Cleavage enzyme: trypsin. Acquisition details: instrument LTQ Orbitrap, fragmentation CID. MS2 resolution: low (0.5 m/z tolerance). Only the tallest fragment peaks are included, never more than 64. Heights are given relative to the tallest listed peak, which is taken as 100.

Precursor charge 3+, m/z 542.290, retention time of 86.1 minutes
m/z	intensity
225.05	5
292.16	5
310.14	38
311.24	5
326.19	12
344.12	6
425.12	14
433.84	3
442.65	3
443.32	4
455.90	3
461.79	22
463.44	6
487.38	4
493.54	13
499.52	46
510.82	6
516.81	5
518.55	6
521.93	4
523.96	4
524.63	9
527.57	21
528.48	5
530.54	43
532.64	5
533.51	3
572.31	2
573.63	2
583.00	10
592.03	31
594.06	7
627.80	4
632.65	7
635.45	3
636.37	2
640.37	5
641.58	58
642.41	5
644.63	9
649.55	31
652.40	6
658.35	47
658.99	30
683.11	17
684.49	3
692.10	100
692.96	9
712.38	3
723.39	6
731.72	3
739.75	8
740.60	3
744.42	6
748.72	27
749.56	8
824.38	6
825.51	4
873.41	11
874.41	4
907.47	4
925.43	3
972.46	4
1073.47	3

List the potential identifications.
[Acetyl]-SLTVEKTTAGREYK (0.99)

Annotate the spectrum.
292.16,y2-H2O
310.14,y2
326.19,b3-H2O
344.12,b3
425.12,b4-H2O
443.32,b4
461.79,y12(3+)
463.44,y8(2+)
487.38,b9(2+)
493.54,y13-H2O(3+) or b13(3+)
499.52,y13(3+)
527.57,y9(2+)
572.31,b5
583.00,y10-H2O(2+)
592.03,y10(2+)
594.06,b11(2+)
641.58,y11(2+)
649.55,b12-H2O(2+)
652.40,y5
658.35,b12(2+)
683.11,y12-H2O(2+)
692.10,y12(2+)
723.39,y6
739.75,b13(2+) or y13-H2O(2+)
748.72,y13(2+)
824.38,y7
925.43,y8